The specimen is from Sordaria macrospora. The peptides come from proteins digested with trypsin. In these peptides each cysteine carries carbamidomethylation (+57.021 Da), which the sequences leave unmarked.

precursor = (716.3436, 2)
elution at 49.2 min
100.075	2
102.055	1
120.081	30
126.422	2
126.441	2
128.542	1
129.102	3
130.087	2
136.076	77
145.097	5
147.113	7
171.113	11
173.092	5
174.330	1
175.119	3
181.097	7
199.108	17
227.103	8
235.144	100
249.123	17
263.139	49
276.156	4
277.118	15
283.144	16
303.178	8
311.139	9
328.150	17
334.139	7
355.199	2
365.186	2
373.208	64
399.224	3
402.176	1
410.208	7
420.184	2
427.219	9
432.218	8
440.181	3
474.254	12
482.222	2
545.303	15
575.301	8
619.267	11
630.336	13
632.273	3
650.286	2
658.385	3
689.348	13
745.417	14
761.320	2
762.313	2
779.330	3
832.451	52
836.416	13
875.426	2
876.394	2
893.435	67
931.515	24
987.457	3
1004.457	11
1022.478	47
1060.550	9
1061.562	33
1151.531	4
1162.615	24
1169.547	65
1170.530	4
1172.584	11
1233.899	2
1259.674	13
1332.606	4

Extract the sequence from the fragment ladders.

The precursor at m/z 716.3436 with charge 2+ has a neutral mass of 1430.673 Da.

y fragments, read from the C-terminus, starting with one water and one proton (19.018):
y1 147.113: +128.095 = K
y2 276.156: +129.043 = E
y3 373.208: +97.052 = P
y4 474.254: +101.046 = T
y5 575.301: +101.047 = T
y6 689.348: +114.047 = N
y7 836.416: +147.068 = F
y8 893.435: +57.019 = G
y9 1022.478: +129.043 = E
y10 1169.547: +147.069 = F
y11 1332.606: +163.059 = Y
Taking the last y ion from MH+ leaves 99.07 = V

b series | from N-terminus | start H+ (1.007):
b2 263.139: +262.132 = perhaps V + Y (order unknown)
b3 410.208: +147.069 = F

Peptide matched to the spectrum: VYFEGFNTTPEK, computed mass 1430.672 Da.

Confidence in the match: high
What each peak is: 102.055 imm(E) | 120.081 imm(F) | 129.102 y1-H2O | 130.087 y1-NH3 | 136.076 imm(Y) | 147.113 y1 | 171.113 TP-CO internal | 181.097 TP-H2O internal | 199.108 TP internal | 227.103 PE internal | 235.144 a2 | 249.123 FE-CO internal | 263.139 b2 | 276.156 y2 | 277.118 FE internal | 283.144 YF-CO internal | 311.139 YF internal | 328.150 TPE internal | 334.139 FEG internal | 355.199 y3-H2O | 373.208 y3 | 410.208 b3 | 440.181 YFE internal | 474.254 y4 | 575.301 y5 | 689.348 y6 | 836.416 y7 | 875.426 y8-H2O | 893.435 y8 | 1022.478 y9 | 1151.531 y10-H2O | 1169.547 y10 | 1332.606 y11
Probable second peptide in the scan: ATPTEVSSILEQR [z=2] - 173.092 b2 | 175.119 y1 | 303.178 y2 | 432.218 y3 | 545.303 y4 | 658.385 y5 | 745.417 y6 | 832.451 y7 | 931.515 y8